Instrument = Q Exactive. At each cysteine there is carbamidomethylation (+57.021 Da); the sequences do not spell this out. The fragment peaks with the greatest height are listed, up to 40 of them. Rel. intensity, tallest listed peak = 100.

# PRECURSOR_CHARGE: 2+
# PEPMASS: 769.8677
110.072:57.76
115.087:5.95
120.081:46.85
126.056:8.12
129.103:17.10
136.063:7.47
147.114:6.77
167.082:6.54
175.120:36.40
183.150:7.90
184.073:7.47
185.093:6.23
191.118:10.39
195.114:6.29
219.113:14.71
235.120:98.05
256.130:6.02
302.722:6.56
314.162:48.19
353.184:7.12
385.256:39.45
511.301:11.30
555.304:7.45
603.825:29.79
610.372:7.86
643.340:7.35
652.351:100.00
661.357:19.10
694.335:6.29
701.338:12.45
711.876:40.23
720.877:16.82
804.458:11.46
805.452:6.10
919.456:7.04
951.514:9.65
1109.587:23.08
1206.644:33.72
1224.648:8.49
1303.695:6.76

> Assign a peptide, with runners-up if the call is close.
HPPSAFGHVGS[Phospho]PLR
Confidence: confident

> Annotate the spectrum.
* 110.072 = immonium H
* 120.081 = immonium F
* 167.082 = internal PS-H2O
* 175.120 = y1+
* 185.093 = internal PS
* 191.118 = internal AF-CO
* 195.114 = internal PP
* 219.113 = internal AF
* 235.120 = b2+
* 256.130 = internal PSA
* 314.162 = b3-H2O+
* 353.184 = internal PPSA
* 385.256 = y3+
* 511.301 = y5-H3PO4+
* 603.825 = y12-H3PO4++
* 610.372 = y6-H3PO4+
* 652.351 = y13-H3PO4++
* 694.335 = b7+
* 701.338 = y13++
* 720.877 = precursor-H3PO4++
* 951.514 = y9-H3PO4+
* 1109.587 = y11-H3PO4+
* 1206.644 = y12-H3PO4+
* 1303.695 = y13-H3PO4+

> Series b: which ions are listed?
b2 and b7.

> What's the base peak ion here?
The identity of the m/z 652.351 peak is y13-H3PO4++: the last 13 residues (PPSAFGHVGSPLR), charge 2+ after loss of phosphoric acid.

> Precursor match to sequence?
Expected m/z 769.8668; deviation +1.1 ppm.

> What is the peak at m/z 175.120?
The peak at m/z 175.120 is assigned to y1+, which represents the last residue (R), charge 1+.